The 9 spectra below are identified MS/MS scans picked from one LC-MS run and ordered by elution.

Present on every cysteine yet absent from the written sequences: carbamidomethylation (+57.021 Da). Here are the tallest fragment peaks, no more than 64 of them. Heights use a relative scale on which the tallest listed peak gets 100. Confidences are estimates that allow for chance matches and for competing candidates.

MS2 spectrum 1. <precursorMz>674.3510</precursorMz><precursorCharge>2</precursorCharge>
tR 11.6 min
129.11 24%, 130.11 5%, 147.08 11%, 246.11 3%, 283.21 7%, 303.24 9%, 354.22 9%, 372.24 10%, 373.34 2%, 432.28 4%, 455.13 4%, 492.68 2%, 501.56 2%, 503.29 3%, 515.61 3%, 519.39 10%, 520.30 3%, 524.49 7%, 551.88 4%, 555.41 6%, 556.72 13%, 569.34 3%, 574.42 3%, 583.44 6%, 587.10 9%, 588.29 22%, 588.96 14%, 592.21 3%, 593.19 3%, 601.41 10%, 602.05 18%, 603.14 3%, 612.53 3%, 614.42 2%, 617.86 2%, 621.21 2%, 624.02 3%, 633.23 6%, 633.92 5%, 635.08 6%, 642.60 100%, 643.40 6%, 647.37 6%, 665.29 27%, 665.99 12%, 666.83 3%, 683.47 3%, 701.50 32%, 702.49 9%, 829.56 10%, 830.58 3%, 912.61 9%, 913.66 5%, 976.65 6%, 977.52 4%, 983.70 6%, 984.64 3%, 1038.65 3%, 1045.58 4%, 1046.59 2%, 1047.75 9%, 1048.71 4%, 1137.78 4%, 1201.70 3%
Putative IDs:
  GDKAM(+15.99)KPTAEGVK: 99%
Assignments: y1-H2O+ at 129.11; y1+ at 147.08; y2+ at 246.11; b3-H2O+ at 283.21; y3+ at 303.24; b4-H2O+ at 354.22; b4+ at 372.24; b4+ 13C at 373.34; y4+ at 432.28; y5+ at 503.29; b5+ at 519.39; b5+ 13C at 520.30; y10++ at 524.49; y11++ at 588.29; b12++ at 601.41; b6+ at 647.37; precursor-H2O++ at 665.29; y7-H2O+ at 683.47; y7+ at 701.50; y7+ 13C at 702.49; y8+ at 829.56; y8+ 13C at 830.58; y9+ at 976.65; y9+ 13C at 977.52; b10+ at 1045.58; b10+ 13C at 1046.59; y10+ at 1047.75; y10+ 13C at 1048.71; b12+ at 1201.70

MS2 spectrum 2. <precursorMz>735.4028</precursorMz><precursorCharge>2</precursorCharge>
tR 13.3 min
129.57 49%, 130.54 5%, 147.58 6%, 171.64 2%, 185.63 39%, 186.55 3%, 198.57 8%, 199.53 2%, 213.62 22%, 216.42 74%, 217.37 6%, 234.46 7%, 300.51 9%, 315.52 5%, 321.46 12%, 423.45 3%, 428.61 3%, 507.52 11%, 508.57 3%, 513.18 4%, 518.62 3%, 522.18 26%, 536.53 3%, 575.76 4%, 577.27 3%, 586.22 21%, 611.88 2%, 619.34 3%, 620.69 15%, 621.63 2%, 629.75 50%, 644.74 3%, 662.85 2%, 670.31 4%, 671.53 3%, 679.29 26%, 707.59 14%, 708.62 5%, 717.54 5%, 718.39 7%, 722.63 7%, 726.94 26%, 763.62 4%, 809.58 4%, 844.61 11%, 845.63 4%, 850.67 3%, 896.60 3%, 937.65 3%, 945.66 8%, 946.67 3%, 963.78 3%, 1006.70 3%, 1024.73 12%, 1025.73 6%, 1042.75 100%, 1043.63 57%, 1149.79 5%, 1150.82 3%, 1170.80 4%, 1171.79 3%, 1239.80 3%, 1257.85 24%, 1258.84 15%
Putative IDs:
  IVSKPTHSLGESSK: 99%
Assignments: y1-H2O+ at 129.57; a2+ at 185.63; b2+ at 213.62; y2-H2O+ at 216.42; y2+ at 234.46; b3+ at 300.51; y3+ at 321.46; b4+ at 428.61; y5+ at 507.52; y10++ at 522.18; y11++ at 586.22; y6+ at 620.69; y6+ 13C at 621.63; y12++ at 629.75; y13++ at 679.29; y7+ at 707.59; y7+ 13C at 708.62; b7+ at 763.62; y8+ at 844.61; y8+ 13C at 845.63; b8+ at 850.67; y9+ at 945.66; b9+ at 963.78; y10-H2O+ at 1024.73; y10+ at 1042.75; y10+ 13C at 1043.63; b11+ at 1149.79; b11+ 13C at 1150.82; y11+ at 1170.80; y11+ 13C at 1171.79; y12-H2O+ at 1239.80; y12+ at 1257.85; y12+ 13C at 1258.84

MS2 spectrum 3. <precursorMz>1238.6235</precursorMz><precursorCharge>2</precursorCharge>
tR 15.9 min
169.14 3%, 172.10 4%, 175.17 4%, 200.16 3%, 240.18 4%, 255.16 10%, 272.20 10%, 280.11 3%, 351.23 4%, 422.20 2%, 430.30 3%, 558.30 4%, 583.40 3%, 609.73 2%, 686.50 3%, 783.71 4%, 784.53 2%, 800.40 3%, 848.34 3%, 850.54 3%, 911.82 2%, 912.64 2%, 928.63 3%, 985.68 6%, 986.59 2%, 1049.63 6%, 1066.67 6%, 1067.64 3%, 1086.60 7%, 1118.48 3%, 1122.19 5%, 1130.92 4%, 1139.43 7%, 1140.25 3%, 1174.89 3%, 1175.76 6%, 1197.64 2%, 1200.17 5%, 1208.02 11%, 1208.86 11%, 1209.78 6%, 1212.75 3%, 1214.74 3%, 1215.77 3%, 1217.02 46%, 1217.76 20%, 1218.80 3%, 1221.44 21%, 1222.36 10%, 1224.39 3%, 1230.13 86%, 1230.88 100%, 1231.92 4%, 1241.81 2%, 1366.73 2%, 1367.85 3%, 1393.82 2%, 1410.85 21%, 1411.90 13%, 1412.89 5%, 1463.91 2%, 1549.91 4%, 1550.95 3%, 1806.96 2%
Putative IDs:
  QAPAASQQQRPVQTGGANQGAGTPR: 99%
Assignments: a2+ at 172.10; y1+ at 175.17; b2+ at 200.16; y2-NH3+ at 255.16; y2+ at 272.20; b3-NH3+ at 280.11; b4-NH3+ at 351.23; b5-NH3+ at 422.20; y4+ at 430.30; y6+ at 558.30; y7+ at 686.50; y8+ at 800.40; y10+ at 928.63; y11+ at 985.68; y11+ 13C at 986.59; b10-NH3+ at 1049.63; b10+ at 1066.67; b10+ 13C at 1067.64; y12+ at 1086.60; y24++ at 1174.89; y13-NH3+ at 1197.64; y13+ at 1214.74; y13+ 13C at 1215.77; y15-NH3+ at 1393.82; y15+ at 1410.85; y15+ 13C at 1411.90; a14+ at 1463.91; y16-NH3+ at 1549.91; y16-NH3+ 13C at 1550.95

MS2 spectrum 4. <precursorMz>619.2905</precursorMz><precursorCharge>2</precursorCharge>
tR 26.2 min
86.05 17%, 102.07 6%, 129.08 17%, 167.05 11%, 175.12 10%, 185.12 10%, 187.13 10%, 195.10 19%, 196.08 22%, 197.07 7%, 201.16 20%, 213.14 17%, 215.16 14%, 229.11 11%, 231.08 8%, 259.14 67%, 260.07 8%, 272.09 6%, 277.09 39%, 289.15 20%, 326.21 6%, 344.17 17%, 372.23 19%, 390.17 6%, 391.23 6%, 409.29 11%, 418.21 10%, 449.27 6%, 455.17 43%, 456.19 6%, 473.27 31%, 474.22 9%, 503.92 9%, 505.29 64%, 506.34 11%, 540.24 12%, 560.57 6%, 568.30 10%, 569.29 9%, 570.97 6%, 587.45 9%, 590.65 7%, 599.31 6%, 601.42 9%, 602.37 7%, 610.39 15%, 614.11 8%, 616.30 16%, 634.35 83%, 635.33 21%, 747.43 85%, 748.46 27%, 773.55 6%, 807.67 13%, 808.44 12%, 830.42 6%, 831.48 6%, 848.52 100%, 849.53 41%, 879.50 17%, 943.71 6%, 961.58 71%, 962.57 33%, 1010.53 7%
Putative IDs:
  EM(+15.99)LTLESENR: 99%
Assignments: imm L/I at 86.05; a1+ at 102.07; y1+ at 175.12; b2-H2O+ at 259.14; b2+ at 277.09; y2+ at 289.15; b3-H2O+ at 372.23; b3+ at 390.17; y3+ at 418.21; b4-H2O+ at 473.27; b4-H2O+ 13C at 474.22; y4+ at 505.29; y4+ 13C at 506.34; precursor-H2O++ at 610.39; y5-H2O+ at 616.30; y5+ at 634.35; y5+ 13C at 635.33; y6+ at 747.43; y6+ 13C at 748.46; y7-H2O+ at 830.42; y7-NH3+ at 831.48; y7+ at 848.52; y7+ 13C at 849.53; y8+ at 961.58; y8+ 13C at 962.57

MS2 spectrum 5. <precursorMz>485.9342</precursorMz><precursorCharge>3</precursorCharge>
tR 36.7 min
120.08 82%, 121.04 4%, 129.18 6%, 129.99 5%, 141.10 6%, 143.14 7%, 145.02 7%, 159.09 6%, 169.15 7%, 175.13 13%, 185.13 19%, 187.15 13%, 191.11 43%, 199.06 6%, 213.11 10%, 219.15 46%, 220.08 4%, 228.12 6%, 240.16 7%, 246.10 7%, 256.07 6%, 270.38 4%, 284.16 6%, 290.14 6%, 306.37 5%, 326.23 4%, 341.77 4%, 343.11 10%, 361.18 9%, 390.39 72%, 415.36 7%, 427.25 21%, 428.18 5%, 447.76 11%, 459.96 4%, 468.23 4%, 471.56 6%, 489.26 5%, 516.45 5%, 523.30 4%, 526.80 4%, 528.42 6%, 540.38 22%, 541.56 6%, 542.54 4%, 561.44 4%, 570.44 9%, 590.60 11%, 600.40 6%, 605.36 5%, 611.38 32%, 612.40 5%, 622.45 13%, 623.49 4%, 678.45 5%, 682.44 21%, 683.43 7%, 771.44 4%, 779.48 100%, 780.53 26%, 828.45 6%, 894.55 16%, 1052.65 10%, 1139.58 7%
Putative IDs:
  VIPDLM(+15.99)KDGPQVK: 90%
Assignments: y1-H2O+ at 129.18; a2+ at 185.13; b2+ at 213.11; y2-H2O+ at 228.12; y2+ at 246.10; b6++ at 343.11; y8++ at 459.96; y9++ at 516.45; y5+ at 528.42; y11++ at 622.45; y7+ at 771.44

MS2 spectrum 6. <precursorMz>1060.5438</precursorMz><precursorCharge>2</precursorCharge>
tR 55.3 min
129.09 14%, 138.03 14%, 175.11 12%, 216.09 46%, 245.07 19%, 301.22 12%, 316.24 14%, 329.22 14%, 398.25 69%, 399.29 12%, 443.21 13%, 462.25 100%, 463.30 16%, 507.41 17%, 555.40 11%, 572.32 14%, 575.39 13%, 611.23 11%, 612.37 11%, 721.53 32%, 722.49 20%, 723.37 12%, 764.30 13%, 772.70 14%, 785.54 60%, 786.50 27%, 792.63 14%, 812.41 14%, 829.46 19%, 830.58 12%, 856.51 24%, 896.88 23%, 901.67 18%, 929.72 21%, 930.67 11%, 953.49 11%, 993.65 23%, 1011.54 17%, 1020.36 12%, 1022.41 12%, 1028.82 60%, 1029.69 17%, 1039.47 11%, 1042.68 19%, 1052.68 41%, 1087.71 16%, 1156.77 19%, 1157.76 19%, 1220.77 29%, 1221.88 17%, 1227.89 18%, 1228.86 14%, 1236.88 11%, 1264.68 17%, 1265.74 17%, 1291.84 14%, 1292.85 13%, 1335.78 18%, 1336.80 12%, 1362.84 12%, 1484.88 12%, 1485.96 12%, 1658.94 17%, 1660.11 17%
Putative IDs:
  TNLNEGEAAGAVHAPLLPM(+15.99)AK: 99%
Assignments: y1-H2O+ at 129.09; b2+ at 216.09; a3+ at 301.22; b3+ at 329.22; b4+ at 443.21; y4+ at 462.25; y4+ 13C at 463.30; b5-NH3+ at 555.40; b5+ at 572.32; y5+ at 575.39; y12++ or b6-H2O+ at 611.23; b6-NH3+ at 612.37; y7+ at 785.54; y7+ 13C at 786.50; b8-NH3+ at 812.41; b8+ at 829.46; b8+ 13C at 830.58; y8+ at 856.51; y9+ at 993.65; b11-NH3+ at 1011.54; y12+ at 1220.77; y12+ 13C at 1221.88; b13+ at 1264.68; b13+ 13C at 1265.74; y13+ at 1291.84; y13+ 13C at 1292.85; b14+ at 1335.78; b14+ 13C at 1336.80; y14+ at 1362.84; b17+ at 1658.94; b17+ 13C at 1660.11

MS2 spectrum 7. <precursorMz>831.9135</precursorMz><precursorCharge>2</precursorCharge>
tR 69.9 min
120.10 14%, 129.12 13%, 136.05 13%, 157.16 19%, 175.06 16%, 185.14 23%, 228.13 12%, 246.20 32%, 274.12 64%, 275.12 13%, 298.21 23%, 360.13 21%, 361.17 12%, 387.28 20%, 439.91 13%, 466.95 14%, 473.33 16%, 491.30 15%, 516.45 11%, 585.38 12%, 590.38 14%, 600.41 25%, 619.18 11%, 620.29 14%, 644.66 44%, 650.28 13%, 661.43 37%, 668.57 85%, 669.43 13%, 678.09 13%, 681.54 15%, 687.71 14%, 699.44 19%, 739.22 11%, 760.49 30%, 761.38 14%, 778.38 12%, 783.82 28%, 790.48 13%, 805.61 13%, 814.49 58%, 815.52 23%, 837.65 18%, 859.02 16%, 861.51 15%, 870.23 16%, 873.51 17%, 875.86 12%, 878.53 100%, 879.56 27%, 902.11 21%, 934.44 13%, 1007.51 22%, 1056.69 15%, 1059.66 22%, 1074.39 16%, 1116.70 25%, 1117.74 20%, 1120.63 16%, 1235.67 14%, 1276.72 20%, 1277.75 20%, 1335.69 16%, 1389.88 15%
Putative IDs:
  SWLCGGEIVAVQESK: 99%
Assignments: y1-H2O+ at 129.12; a2+ at 246.20; b2+ at 274.12; b3+ at 387.28; y4-H2O+ at 473.33; y4+ at 491.30; y5+ at 590.38; y6+ at 661.43; y7+ at 760.49; y7+ 13C at 761.38; b7+ at 790.48; y8+ at 873.51; y10+ at 1059.66; y11+ at 1116.70; y11+ 13C at 1117.74; y12+ at 1276.72; y12+ 13C at 1277.75; y13+ at 1389.88

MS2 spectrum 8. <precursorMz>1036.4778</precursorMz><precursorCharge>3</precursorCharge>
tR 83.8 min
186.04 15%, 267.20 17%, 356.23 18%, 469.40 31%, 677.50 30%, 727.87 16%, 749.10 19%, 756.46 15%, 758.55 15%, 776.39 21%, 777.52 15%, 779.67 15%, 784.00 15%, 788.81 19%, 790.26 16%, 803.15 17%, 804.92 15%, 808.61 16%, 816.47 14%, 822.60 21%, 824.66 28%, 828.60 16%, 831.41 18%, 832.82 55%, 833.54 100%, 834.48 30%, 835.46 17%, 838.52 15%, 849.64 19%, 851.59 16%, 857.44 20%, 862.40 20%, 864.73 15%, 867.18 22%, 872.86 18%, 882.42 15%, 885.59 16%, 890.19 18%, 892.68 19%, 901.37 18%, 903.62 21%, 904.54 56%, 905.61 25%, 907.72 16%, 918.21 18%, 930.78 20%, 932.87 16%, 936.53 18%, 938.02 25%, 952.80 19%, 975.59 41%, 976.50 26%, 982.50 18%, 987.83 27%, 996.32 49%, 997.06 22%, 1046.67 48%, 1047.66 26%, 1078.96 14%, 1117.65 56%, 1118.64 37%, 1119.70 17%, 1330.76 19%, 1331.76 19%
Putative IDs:
  AVANLGGGDECTEENFINVAAAAGVSEENAK: 90%
Assignments: b4+ at 356.23; b5+ at 469.40; y6+ at 677.50; y7+ at 776.39; y8-NH3+ at 816.47; b16++ at 832.82; y8+ at 833.54; y8+ 13C at 834.48; y9+ at 904.54; y9+ 13C at 905.61; y10+ at 975.59; y10+ 13C at 976.50; b19++ at 996.32; y11+ at 1046.67; y11+ 13C at 1047.66; y12+ at 1117.65; y12+ 13C at 1118.64; y14+ at 1330.76; y14+ 13C at 1331.76

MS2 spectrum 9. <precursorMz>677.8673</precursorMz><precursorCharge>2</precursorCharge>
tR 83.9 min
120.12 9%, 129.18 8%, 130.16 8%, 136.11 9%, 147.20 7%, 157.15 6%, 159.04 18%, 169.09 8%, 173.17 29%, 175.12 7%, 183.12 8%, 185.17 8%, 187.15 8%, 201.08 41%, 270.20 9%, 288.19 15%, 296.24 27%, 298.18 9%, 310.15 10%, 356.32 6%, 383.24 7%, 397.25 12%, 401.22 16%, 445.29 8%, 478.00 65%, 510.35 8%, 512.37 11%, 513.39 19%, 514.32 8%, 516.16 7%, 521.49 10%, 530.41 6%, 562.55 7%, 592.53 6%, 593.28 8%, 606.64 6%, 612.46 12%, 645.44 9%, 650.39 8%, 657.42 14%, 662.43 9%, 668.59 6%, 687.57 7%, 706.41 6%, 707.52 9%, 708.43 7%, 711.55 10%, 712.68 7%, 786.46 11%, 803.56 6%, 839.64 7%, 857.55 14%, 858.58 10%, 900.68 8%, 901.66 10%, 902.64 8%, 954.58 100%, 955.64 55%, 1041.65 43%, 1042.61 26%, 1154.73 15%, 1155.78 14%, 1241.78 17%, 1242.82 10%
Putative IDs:
  LSLSPAEFLSYK: 99%
Assignments: imm F at 120.12; y1-H2O+ at 129.18; y1-NH3+ at 130.16; imm Y at 136.11; y1+ at 147.20; a2+ at 173.17; b2-H2O+ at 183.12; b2+ at 201.08; b3-H2O+ at 296.24; y2+ at 310.15; b4-H2O+ at 383.24; y3+ at 397.25; b4+ at 401.22; y8++ at 478.00; y4+ at 510.35; y9-H2O++ at 512.37; y9++ at 521.49; y11-H2O++ at 612.46; y5+ at 657.42; y6+ at 786.46; y7-H2O+ at 839.64; y7+ at 857.55; y7+ 13C at 858.58; y8+ at 954.58; y8+ 13C at 955.64; y9+ at 1041.65; y9+ 13C at 1042.61; y10+ at 1154.73; y11+ at 1241.78; y11+ 13C at 1242.82

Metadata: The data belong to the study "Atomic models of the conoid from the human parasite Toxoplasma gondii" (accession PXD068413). Organism of origin: Toxoplasma gondii. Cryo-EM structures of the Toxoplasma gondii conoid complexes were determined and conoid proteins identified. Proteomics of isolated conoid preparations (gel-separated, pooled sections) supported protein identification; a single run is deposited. enzyme=trypsin. The peptides were measured on Orbitrap Eclipse. Fragments were measured at unit resolution, so match them within 0.5 m/z.